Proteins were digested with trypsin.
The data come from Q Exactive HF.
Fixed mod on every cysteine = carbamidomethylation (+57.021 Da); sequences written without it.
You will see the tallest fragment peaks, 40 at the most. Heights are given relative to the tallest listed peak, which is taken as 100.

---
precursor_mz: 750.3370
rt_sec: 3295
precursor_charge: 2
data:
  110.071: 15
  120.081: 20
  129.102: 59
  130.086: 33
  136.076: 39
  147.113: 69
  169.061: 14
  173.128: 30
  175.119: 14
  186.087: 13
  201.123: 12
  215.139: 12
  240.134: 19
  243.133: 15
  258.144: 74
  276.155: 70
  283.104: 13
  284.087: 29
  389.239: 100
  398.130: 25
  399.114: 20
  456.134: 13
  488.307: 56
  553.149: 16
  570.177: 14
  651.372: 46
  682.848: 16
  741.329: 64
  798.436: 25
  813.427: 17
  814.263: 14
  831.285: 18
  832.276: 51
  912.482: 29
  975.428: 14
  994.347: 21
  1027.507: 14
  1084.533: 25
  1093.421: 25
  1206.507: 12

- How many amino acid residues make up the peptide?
  Residue count: 13.

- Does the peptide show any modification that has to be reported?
  No, nothing to report.

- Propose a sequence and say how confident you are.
  1) QGDDGDNFYVIEK (99%)

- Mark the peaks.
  [(147.113, "y1"), (276.155, "y2"), (389.239, "y3"), (488.307, "y4"), (651.372, "y5"), (798.436, "y6"), (912.482, "y7"), (1027.507, "y8"), (1084.533, "y9"), (186.087, "b2"), (129.102, "y1-18"), (130.086, "y1-17"), (258.144, "y2-18"), (169.061, "b2-17"), (283.104, "b3-18"), (284.087, "b3-17"), (398.130, "b4-18"), (399.114, "b4-17"), (456.134, "b5-17"), (570.177, "b6-18"), (831.285, "b8-18"), (832.276, "b8-17"), (994.347, "b9-18"), (1093.421, "b10-18"), (1206.507, "b11-18"), (741.329, "precursor-18(2+)"), (215.139, "internal-IE-28"), (243.133, "internal-IE"), (120.081, "imm F"), (136.076, "imm Y")]

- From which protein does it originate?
  cAMP-dependent protein kinase type II regulatory subunit (A0A7M7QZ71), residues 209 to 221; it is shared, with other genes numbering 4.

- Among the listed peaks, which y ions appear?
  y1, y2, y3, y4, y5, y6, y7, y8 and y9.

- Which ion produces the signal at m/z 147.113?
  mz=147.113; ion=y1; description=the last residue (K), charge 1+

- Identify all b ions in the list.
  b2.